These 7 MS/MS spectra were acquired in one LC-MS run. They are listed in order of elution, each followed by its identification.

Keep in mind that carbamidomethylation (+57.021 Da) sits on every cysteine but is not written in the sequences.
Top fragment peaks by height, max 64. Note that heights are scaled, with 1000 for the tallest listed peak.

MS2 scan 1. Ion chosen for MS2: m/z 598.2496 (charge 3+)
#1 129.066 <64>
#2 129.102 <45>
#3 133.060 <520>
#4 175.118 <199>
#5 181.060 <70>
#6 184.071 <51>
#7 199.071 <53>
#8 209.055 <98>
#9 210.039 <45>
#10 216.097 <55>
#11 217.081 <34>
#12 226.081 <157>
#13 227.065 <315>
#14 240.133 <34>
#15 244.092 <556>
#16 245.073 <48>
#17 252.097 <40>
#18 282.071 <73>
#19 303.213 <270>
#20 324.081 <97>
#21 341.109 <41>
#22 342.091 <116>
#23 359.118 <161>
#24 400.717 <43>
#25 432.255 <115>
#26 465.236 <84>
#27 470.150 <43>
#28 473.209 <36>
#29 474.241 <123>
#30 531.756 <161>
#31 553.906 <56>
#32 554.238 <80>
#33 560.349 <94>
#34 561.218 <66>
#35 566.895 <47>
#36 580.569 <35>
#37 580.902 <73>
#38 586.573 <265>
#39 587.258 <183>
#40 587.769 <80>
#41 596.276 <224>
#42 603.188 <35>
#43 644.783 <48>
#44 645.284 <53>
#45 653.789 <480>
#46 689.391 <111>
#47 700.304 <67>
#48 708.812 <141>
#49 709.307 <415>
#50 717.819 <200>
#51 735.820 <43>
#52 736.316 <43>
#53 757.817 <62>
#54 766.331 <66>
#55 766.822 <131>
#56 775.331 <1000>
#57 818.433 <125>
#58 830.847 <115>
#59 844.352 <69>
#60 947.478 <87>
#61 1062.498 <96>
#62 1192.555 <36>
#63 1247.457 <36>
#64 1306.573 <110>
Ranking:
1. DQDQDEDEEEKEKR, 0.90
Chemical formula: C69H109N21O35
Residues the ladder does not order: D1-Q2
Matched peaks: 175.118 -> y1+, 216.097 -> a2+, 226.081 -> b2-H2O+, 227.065 -> b2-NH3+, 244.092 -> b2+, 303.213 -> y2+, 341.109 -> b3-H2O+, 342.091 -> b3-NH3+, 359.118 -> b3+, 400.717 -> y6-H2O++, 432.255 -> y3+, 465.236 -> y7-H2O++, 470.150 -> b4-NH3+, 474.241 -> y7++, 531.756 -> y8++, 560.349 -> y4+, 596.276 -> y9++, 644.783 -> y10-H2O++, 645.284 -> y10-H2O++ iso1, 653.789 -> y10++, 689.391 -> y5+, 708.812 -> y11-H2O++, 709.307 -> y11-NH3++, 717.819 -> y11++, 766.331 -> y12-H2O++, 766.822 -> y12-NH3++, 775.331 -> y12++, 818.433 -> y6+, 830.847 -> y13-NH3++, 947.478 -> y7+, 1062.498 -> y8+, 1306.573 -> y10+

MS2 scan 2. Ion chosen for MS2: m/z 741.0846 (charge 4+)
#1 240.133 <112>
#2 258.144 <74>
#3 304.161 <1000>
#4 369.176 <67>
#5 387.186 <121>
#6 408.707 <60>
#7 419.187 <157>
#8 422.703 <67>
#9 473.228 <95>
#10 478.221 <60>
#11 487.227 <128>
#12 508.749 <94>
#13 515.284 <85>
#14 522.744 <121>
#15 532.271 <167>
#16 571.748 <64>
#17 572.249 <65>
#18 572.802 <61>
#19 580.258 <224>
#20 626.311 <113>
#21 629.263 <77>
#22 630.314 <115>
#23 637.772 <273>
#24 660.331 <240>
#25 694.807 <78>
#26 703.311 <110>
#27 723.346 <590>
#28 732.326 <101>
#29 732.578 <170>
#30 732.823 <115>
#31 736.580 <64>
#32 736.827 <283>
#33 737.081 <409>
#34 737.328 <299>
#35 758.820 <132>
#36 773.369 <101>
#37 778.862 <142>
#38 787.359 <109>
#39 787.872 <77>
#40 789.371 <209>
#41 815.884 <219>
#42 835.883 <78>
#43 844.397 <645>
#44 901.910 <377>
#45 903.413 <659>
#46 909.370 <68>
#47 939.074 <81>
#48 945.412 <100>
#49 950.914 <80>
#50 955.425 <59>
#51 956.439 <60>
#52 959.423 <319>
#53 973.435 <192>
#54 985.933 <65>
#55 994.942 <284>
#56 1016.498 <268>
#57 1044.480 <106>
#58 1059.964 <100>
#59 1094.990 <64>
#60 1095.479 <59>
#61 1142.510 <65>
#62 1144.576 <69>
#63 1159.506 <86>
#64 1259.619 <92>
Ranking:
1. KEEKEEAEADDGGQGEDKINEQIDER, 0.99
Chemical formula: C118H189N35O54
Residues the ladder does not order: K1-E2, G13-Q14, G15-E16, E25-R26
Matched peaks: 240.133 -> b2-H2O+, 258.144 -> b2+, 304.161 -> y2+, 369.176 -> b3-H2O+, 387.186 -> b3+, 419.187 -> y3+, 422.703 -> b7++, 478.221 -> b8-H2O++, 487.227 -> b8++, 508.749 -> y8++, 515.284 -> b4+, 522.744 -> b9++, 532.271 -> y4+, 571.748 -> b10-NH3++, 572.249 -> b10-NH3++ iso1, 572.802 -> y9++, 580.258 -> b10++, 626.311 -> b5-H2O+, 629.263 -> b11-NH3++, 630.314 -> y10++, 637.772 -> b11++, 660.331 -> y5+, 723.346 -> y12++, 736.580 -> precursor-H2O++++, 736.827 -> precursor-NH3++++, 737.081 -> precursor-NH3++++ iso1, 737.328 -> precursor-NH3++++ iso2, 758.820 -> b14++, 773.369 -> b6+, 778.862 -> y13-NH3++, 789.371 -> y6+, 815.884 -> y14++, 835.883 -> y15-NH3++, 844.397 -> b7+, 901.910 -> y16++, 903.413 -> y7+, 909.370 -> b17++, 950.914 -> y17-NH3++, 955.425 -> b8-H2O+, 959.423 -> y17++, 973.435 -> b8+, 985.933 -> y18-H2O++, 994.942 -> y18++, 1016.498 -> y8+, 1044.480 -> b9+, 1094.990 -> y20++, 1159.506 -> b10+, 1259.619 -> y10+

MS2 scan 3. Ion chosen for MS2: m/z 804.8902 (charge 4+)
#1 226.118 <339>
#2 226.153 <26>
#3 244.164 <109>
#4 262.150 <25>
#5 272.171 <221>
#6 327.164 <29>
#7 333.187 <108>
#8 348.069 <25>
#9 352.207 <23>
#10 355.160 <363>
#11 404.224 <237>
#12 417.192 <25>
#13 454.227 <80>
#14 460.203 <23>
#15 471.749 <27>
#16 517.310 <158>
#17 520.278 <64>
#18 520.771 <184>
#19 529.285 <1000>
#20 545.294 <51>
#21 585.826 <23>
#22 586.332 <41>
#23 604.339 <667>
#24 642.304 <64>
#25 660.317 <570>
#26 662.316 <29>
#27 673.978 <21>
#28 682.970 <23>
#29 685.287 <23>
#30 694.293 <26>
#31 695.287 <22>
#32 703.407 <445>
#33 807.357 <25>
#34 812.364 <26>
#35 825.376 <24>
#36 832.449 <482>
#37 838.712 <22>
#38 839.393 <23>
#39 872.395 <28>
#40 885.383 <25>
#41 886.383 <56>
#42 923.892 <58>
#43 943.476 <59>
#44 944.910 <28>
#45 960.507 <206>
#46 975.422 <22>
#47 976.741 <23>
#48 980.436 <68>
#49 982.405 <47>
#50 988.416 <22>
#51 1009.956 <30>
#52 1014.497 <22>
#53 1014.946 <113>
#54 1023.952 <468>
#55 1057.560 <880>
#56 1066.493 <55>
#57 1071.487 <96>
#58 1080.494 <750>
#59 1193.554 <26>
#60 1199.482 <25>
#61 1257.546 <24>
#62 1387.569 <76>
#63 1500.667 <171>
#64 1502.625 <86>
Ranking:
1. VTTDKDPKEEKEEEDDSALPQEVSIAASR, 0.99
Chemical formula: C133H218N36O56
Residues the ladder does not order: V1-D4, P7-E9, E10-D16, S17-A18, S28-R29
Matched peaks: 226.118 -> int. PQ, 226.153 -> int. PK, 262.150 -> y2+, 333.187 -> y3+, 352.207 -> y7++, 355.160 -> int. PQE, 404.224 -> y4+, 417.192 -> b4+, 454.227 -> int. PQEV, 460.203 -> int. TDKD, 471.749 -> y9-H2O++, 517.310 -> y5+, 520.278 -> y10-H2O++, 520.771 -> y10-NH3++, 529.285 -> y10++, 545.294 -> b5+, 585.826 -> y11++, 586.332 -> y6-H2O+, 604.339 -> y6+, 642.304 -> b6-H2O+, 660.317 -> b6+, 682.970 -> b18+++, 703.407 -> y7+, 832.449 -> y8+, 838.712 -> b22+++, 943.476 -> y9-NH3+, 944.910 -> b16++, 960.507 -> y9+, 1014.497 -> b9+, 1014.946 -> b18-H2O++, 1023.952 -> b18++, 1057.560 -> y10+, 1071.487 -> b19-H2O++, 1080.494 -> b19++

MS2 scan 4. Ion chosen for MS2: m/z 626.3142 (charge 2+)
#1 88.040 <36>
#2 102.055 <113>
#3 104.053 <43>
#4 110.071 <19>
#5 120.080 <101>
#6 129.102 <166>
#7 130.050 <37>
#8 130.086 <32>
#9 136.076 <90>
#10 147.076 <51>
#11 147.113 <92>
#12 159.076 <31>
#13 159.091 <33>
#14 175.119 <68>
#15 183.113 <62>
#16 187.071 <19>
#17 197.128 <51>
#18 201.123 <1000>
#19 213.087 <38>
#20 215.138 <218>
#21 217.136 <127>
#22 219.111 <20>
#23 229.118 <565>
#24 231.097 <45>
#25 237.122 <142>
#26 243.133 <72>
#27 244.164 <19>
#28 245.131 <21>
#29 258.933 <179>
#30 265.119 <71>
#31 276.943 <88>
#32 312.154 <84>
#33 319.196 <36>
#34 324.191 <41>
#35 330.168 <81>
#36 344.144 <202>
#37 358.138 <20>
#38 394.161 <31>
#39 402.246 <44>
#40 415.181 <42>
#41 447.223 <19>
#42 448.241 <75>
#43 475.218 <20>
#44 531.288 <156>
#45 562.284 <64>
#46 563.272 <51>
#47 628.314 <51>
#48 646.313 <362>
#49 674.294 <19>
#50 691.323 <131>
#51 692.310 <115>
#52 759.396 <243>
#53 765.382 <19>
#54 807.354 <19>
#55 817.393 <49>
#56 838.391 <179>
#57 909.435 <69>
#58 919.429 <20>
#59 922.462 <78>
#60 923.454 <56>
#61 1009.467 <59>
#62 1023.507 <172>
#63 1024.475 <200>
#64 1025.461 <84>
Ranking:
1. VETYLN(+0.98)ENLR, 0.99
Chemical formula: C54H86N14O20
Residues the ladder does not order: V1-E2, N8-L9
Matched peaks: 102.055 -> imm. E, 136.076 -> imm. Y, 175.119 -> y1+, 201.123 -> a2+, 213.087 -> int. ET-H2O, 229.118 -> b2+, 231.097 -> int. ET, 237.122 -> int. TY-CO, 265.119 -> int. TY, 312.154 -> b3-H2O+, 330.168 -> b3+, 394.161 -> int. ETY, 402.246 -> y3+, 475.218 -> b4-H2O+, 531.288 -> y4+, 646.313 -> y5+, 759.396 -> y6+, 922.462 -> y7+, 1023.507 -> y8+
Looks chimeric with: DLDAFENETAK (2+), giving 147.113 -> y1+, 319.196 -> y3+, 344.144 -> b3+, 415.181 -> b4+, 448.241 -> y4+, 562.284 -> y5+, 691.323 -> y6+, 838.391 -> y7+, 909.435 -> y8+

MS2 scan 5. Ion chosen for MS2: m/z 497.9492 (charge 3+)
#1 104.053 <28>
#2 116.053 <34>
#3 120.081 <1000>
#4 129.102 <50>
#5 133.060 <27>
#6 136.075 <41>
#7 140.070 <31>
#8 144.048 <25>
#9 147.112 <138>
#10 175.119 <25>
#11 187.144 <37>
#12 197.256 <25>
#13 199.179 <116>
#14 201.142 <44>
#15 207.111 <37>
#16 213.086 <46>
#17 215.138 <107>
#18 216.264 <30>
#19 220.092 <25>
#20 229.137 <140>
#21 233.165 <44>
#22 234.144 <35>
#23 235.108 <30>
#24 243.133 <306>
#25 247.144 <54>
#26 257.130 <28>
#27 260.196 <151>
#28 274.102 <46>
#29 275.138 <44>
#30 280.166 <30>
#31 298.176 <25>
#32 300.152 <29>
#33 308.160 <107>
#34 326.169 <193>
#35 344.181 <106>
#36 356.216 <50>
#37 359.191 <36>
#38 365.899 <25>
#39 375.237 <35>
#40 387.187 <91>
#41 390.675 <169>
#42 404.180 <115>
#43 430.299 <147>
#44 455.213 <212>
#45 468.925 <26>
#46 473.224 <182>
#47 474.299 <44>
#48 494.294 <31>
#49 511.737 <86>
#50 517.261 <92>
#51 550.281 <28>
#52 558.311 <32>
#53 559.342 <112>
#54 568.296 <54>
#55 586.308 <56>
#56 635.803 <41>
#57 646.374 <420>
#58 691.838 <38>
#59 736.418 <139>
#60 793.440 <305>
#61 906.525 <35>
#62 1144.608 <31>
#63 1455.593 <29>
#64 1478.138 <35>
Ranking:
1. ETIEILFSEGLIK, 0.99
Chemical formula: C69H114N14O22
Residues the ladder does not order: E1-I3
Matched peaks: 120.081 -> imm. F, 129.102 -> y1-H2O+, 147.112 -> y1+, 187.144 -> y3++, 207.111 -> int. FS-CO, 213.086 -> b2-H2O+, 215.138 -> int. TI, 235.108 -> int. FS, 243.133 -> int. IE, 260.196 -> y2+, 274.102 -> int. SEG, 300.152 -> int. EGL, 326.169 -> b3-H2O+, 344.181 -> b3+, 356.216 -> int. IEI, 387.187 -> int. SEGL, 430.299 -> y4+, 455.213 -> b4-H2O+, 473.224 -> b4+, 558.311 -> a5+, 559.342 -> y5+, 568.296 -> b5-H2O+, 586.308 -> b5+, 646.374 -> y6+, 793.440 -> y7+, 906.525 -> y8+

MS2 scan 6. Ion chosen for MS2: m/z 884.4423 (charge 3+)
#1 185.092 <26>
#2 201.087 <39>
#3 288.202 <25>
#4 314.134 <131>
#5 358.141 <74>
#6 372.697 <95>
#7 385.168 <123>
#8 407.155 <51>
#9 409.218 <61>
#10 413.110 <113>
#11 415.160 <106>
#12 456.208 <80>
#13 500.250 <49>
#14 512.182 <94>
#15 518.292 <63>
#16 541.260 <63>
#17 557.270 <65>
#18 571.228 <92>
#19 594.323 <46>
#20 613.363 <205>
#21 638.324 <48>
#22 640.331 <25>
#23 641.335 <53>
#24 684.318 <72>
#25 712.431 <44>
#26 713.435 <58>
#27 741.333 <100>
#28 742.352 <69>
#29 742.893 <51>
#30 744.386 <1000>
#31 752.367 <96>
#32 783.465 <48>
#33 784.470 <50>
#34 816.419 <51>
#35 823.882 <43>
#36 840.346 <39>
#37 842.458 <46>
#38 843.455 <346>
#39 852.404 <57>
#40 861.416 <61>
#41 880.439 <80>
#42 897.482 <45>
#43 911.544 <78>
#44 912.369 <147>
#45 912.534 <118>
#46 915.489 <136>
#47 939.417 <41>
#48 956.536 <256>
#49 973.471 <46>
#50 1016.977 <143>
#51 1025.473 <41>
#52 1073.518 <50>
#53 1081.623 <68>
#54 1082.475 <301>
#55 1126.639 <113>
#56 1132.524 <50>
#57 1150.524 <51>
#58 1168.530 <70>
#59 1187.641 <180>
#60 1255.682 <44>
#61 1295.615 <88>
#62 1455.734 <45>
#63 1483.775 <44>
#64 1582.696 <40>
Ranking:
1. SSSYVQGMVTGAPMEGLLVPEETLR, 0.90
Chemical formula: C114H187N29O39S2
Residues the ladder does not order: S1-M8, T10-A12, P13-M14, P20-E21, E22-T23, L24-R25
Matched peaks: 288.202 -> y2+, 358.141 -> int. PME, 372.697 -> y6++, 407.155 -> b4-H2O+, 415.160 -> int. PMEG, 518.292 -> y4+, 744.386 -> y6+, 840.346 -> b8+, 843.455 -> y7+, 897.482 -> y17-H2O++, 939.417 -> b9+, 956.536 -> y8+, 1126.639 -> y10+, 1150.524 -> b12-H2O+, 1168.530 -> b12+, 1255.682 -> y11+, 1483.775 -> y13+, 1582.696 -> b16+

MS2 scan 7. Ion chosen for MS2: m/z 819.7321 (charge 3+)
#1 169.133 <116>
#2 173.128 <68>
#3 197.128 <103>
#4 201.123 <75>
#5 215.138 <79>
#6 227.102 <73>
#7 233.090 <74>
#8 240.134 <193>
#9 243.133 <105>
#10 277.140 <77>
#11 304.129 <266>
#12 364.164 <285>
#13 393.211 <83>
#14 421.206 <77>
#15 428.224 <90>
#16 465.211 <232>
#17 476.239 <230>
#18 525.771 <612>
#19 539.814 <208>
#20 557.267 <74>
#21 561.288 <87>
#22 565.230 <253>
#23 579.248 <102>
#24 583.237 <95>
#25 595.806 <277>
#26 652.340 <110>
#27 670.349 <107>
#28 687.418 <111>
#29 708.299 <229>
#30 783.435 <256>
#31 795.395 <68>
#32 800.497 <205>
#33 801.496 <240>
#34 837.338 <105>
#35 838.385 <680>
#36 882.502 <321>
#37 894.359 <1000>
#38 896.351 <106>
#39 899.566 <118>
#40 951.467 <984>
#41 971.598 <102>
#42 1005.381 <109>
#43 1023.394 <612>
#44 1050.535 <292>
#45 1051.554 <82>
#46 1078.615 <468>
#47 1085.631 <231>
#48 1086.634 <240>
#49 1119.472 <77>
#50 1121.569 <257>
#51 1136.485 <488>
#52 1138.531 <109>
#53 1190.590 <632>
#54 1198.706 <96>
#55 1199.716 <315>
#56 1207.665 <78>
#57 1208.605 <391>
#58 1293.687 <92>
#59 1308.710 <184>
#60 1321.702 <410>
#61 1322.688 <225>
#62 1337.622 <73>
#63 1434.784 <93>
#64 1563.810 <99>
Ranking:
1. (-17.03)-QCIRPAEIVASLLEGEENTCGK, 0.99
Chemical formula: C102H169N29O37S2
Residues the ladder does not order: Q1-E7, C20-K22
Matched peaks: 173.128 -> int. SL-CO, 201.123 -> int. SL, 215.138 -> int. EI-CO, 243.133 -> int. EI, 364.164 -> y3+, 465.211 -> y4+, 476.239 -> b8++, 525.771 -> b9++, 561.288 -> b10++, 579.248 -> y5+, 595.806 -> b11-H2O++, 652.340 -> b12-H2O++, 708.299 -> y6+, 837.338 -> y7+, 838.385 -> b7+, 894.359 -> y8+, 951.467 -> b8+, 1005.381 -> y9-H2O+, 1023.394 -> y9+, 1050.535 -> b9+, 1119.472 -> y10-NH3+, 1121.569 -> b10+, 1136.485 -> y10+, 1190.590 -> b11-H2O+, 1208.605 -> b11+, 1293.687 -> a12+, 1321.702 -> b12+, 1434.784 -> b13+, 1563.810 -> b14+

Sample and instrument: Species sampled: Homo sapiens. Nuclear extracts incubated with immobilised DNA baits; on-bead digestion, direct dimethyl labeling (forward/reverse swap) or label-free; nuclear proteomes by FASP with SAX fractionation and UPS2 spike-in; Q Exactive LC-MS/MS. Recorded for this sample: strain: K562; treatment: none (nuclear proteome); extract: nuclear extract, FASP digest; method: label-free, SAX fractionation; fraction: SAX pH 3. Digested with trypsin. These are HCD spectra.